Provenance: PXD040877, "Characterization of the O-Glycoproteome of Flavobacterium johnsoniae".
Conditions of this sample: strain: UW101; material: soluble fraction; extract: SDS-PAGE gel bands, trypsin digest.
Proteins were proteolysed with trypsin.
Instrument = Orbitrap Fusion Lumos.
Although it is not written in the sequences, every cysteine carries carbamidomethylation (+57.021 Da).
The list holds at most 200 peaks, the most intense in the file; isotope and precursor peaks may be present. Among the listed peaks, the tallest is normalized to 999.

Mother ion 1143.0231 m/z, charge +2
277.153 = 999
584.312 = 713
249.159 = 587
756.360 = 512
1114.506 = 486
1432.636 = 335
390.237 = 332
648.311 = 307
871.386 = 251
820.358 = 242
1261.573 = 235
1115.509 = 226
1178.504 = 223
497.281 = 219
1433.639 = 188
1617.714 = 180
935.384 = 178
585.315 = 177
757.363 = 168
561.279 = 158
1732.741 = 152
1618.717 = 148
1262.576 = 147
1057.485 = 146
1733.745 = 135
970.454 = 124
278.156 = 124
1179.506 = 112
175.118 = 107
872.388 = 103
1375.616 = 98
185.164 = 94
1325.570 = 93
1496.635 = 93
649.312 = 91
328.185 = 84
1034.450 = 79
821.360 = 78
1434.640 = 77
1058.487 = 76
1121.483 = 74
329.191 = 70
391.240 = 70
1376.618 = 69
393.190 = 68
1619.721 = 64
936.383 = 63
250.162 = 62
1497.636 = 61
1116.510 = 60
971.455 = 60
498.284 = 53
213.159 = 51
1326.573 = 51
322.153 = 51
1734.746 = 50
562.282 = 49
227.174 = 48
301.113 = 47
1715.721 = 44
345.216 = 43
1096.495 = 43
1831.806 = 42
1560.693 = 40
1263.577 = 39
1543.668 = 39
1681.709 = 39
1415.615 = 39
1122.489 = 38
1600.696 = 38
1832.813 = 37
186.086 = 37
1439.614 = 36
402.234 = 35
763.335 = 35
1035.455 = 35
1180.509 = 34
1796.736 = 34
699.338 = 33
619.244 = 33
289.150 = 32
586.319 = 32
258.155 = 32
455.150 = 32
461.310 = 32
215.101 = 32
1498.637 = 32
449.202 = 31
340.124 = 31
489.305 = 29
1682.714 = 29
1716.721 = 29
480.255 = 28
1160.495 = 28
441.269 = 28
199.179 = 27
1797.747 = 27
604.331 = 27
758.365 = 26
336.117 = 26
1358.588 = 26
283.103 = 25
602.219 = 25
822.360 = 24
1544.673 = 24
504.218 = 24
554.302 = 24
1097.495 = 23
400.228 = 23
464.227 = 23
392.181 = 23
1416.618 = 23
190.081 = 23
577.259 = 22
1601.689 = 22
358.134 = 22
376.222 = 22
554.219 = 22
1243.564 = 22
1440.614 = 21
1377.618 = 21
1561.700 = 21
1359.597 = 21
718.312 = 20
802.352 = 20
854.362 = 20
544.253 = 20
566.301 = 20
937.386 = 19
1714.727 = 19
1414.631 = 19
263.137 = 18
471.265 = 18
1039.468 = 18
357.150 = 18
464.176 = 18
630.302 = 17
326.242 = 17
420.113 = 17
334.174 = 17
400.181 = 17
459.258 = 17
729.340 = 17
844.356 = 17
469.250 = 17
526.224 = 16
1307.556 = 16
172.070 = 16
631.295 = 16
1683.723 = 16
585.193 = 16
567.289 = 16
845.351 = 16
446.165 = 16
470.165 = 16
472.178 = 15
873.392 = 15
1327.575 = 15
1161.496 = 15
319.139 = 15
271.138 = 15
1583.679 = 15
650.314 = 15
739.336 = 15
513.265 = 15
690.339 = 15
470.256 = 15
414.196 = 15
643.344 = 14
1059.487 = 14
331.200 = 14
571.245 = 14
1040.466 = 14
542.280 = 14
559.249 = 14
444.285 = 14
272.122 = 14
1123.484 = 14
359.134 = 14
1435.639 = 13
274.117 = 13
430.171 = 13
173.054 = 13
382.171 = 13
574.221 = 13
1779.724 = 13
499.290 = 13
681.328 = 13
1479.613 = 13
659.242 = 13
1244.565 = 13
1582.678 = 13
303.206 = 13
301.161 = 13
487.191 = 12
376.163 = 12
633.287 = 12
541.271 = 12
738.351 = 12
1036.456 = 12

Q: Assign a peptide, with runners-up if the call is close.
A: YLLVDGQGNFGSVDGDSPAAM(ox)R, 0.99

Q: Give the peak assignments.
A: int(GN) = 172.07, int(DG) = 173.05, y1 = 175.12, int(LV-CO) = 185.16, int(GQ) = 186.09, int(LL-CO) = 199.18, int(LV) = 213.16, int(VD) = 215.10, int(LL) = 227.17, a2 = 249.16, a2 isotope = 250.16, y2-CH4SO = 258.16, int(VDG) = 272.12, b2 = 277.15, b2 isotope = 278.16, int(DGQ) = 301.11, int(GNF) = 319.14, y2 = 322.15, int(LLV) = 326.24, int(LVD) = 328.19, y3-CH4SO = 329.19, int(GQGN) = 357.15, int(DGQG) = 358.13, y3-NH3 = 376.16, b3 = 390.24, b3 isotope = 391.24, y3 = 393.19, int(VDGQ) = 400.18, y4-CH4SO = 400.23, int(LLVD) = 441.27, a4 = 461.31, y4 = 464.23, b4 = 489.31, y5-CH4SO = 497.28, y5-CH4SO isotope = 498.28, y5-CH4SO 2nd isotope = 499.29, y5-NH3 = 544.25, y5 = 561.28, y5 isotope = 562.28, y6-CH4SO = 584.31, y6-CH4SO isotope = 585.32, y6-CH4SO 2nd isotope = 586.32, b5 = 604.33, y6-H2O = 630.30, b6-H2O = 643.34, y6 = 648.31, y6 isotope = 649.31, y6 2nd isotope = 650.31, y7-CH4SO = 699.34, y8-CH4SO = 756.36, y8-CH4SO isotope = 757.36, y8-CH4SO 2nd isotope = 758.37, y7 = 763.34, y8-H2O = 802.35, y8 = 820.36, y8 isotope = 821.36, y8 2nd isotope = 822.36, y9-CH4SO = 871.39, y9-CH4SO isotope = 872.39, y9-CH4SO 2nd isotope = 873.39, y9 = 935.38, y9 isotope = 936.38, y9 2nd isotope = 937.39, y10-CH4SO = 970.45, y10-CH4SO isotope = 971.46, y10 = 1034.45, y10 isotope = 1035.46, y10 2nd isotope = 1036.46, y11-CH4SO = 1057.49, y11-CH4SO isotope = 1058.49, y11-CH4SO 2nd isotope = 1059.49, y12-CH4SO = 1114.51, y12-CH4SO isotope = 1115.51, y12-CH4SO 2nd isotope = 1116.51, y11 = 1121.48, y11 isotope = 1122.49, y11 2nd isotope = 1123.48, y12-H2O = 1160.50, y12-H2O isotope = 1161.50, y12 = 1178.50, y12 isotope = 1179.51, y12 2nd isotope = 1180.51, y13-CH4SO = 1261.57, y13-CH4SO isotope = 1262.58, y13-CH4SO 2nd isotope = 1263.58, y13-H2O = 1307.56, y13 = 1325.57, y13 isotope = 1326.57, y13 2nd isotope = 1327.58, y14-CH4SO = 1375.62, y14-CH4SO isotope = 1376.62, y14-CH4SO 2nd isotope = 1377.62, y15-CH4SO = 1432.64, y15-CH4SO isotope = 1433.64, y15-CH4SO 2nd isotope = 1434.64, y15-CH4SO 3rd isotope = 1435.64, y14 = 1439.61, y14 isotope = 1440.61, y15-NH3 = 1479.61, y15 = 1496.64, y15 isotope = 1497.64, y15 2nd isotope = 1498.64, y16-CH4SO = 1560.69, y16-CH4SO isotope = 1561.70, y17-CH4SO = 1617.71, y17-CH4SO isotope = 1618.72, y17-CH4SO 2nd isotope = 1619.72, y17 = 1681.71, y17 isotope = 1682.71, y17 2nd isotope = 1683.72, y18-CH4SO = 1732.74, y18-CH4SO isotope = 1733.75, y18-CH4SO 2nd isotope = 1734.75, y18-NH3 = 1779.72, y18 = 1796.74, y18 isotope = 1797.75, y19-CH4SO = 1831.81, y19-CH4SO isotope = 1832.81

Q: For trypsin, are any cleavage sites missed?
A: No site was missed.

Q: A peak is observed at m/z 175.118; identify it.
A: m/z 175.118: y1, the last residue (R), charge 1+.

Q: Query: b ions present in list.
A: b2, b3, b4 and b5.